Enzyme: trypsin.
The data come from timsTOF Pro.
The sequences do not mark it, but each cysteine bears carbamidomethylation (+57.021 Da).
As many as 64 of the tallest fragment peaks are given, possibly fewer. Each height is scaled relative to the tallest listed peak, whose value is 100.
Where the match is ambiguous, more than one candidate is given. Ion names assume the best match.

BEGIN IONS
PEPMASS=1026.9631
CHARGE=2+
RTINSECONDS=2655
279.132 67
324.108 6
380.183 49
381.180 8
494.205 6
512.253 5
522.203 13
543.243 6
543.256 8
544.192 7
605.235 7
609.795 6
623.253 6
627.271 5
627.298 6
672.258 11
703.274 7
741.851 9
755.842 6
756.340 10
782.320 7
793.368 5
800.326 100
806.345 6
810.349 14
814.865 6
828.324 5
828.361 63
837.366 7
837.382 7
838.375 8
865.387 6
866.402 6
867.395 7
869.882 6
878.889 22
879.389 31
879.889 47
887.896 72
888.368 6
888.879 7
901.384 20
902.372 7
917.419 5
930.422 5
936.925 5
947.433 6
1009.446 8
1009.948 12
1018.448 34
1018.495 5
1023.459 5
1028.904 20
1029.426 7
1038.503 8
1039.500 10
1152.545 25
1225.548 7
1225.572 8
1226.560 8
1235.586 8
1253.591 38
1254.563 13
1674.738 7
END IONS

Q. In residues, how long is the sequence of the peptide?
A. 17 residues long.

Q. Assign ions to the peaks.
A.
279.13	y2
380.18	y3
543.24	y4
703.27	y5
800.33	y6
901.38	y7
1225.55	y10
544.19	b5
672.26	b6
828.36	b7
1038.50	b9
1152.55	b10
1253.59	b11
627.30	b11 2+
755.84	b13 2+
837.37	b14 2+
887.90	b15 2+
782.32	y6-H2O
810.35	b7-H2O
1235.59	b11-H2O
878.89	b15-H2O 2+
879.39	b15-NH3 2+
1018.45	parent-NH3 2+
522.20	int. TPCY
756.34	b13 2+ isotope
879.89	b15-NH3 2+ isotope
1226.56	y10 isotope

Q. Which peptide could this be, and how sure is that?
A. EGNNEQRPLNTPCYTPY, probability 0.99

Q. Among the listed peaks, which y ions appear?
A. y2, y3, y4, y5, y6, y7 and y10.